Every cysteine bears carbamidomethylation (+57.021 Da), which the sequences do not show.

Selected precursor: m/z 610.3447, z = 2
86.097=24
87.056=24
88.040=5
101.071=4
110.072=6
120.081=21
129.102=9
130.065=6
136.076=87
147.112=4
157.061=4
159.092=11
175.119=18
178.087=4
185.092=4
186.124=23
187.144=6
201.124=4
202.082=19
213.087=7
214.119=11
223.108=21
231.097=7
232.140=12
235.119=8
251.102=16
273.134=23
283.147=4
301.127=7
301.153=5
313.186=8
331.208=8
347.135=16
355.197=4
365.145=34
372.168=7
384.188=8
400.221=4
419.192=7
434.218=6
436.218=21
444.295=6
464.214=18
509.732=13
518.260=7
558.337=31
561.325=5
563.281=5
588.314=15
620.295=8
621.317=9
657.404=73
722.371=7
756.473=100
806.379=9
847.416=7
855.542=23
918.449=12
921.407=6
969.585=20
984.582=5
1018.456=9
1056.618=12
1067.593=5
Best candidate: YSNVVVNLVGR
Assignment confidence: 99%
Elemental formula: C54H90N16O16 | Precursor mass error: +2.3 ppm | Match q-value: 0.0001 | From protein: NADH dehydrogenase [ubiquinone] 1 alpha subcomplex subunit 9, mitochondrial (PSYICH_LOCUS11014, A0A9P0GI26) | Taxon: Psylliodes chrysocephalus | Observed mass: 1218.675 Da
Assignments: 86.097 -> imm L/I, 87.056 -> imm N, 136.076 -> imm Y, 175.119 -> y1, 186.124 -> int NV-28, 202.082 -> int SN, 214.119 -> int NV, 223.108 -> a2, 232.140 -> y2, 251.102 -> b2, 301.153 -> int SNV, 313.186 -> int NVV, 331.208 -> y3, 347.135 -> b3-18, 365.145 -> b3, 400.221 -> int SNVV, 436.218 -> a4, 444.295 -> y4, 464.214 -> b4, 558.337 -> y5, 563.281 -> b5, 657.404 -> y6, 756.473 -> y7, 855.542 -> y8, 969.585 -> y9, 1056.618 -> y10
Likely also present: NWAMQPWSAK [z=2] - 147.112 -> y1, 301.127 -> b2, 372.168 -> b3, 588.314 -> y5, 847.416 -> y7, 918.449 -> y8

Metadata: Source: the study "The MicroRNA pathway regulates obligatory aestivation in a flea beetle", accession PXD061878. Sample source (organism): Psylliodes chrysocephalus. Recorded for this sample: material: whole body, adult females (pool of 4). Protease for the digest: trypsin. The instrument in this experiment was Q Exactive; ions were fragmented by HCD.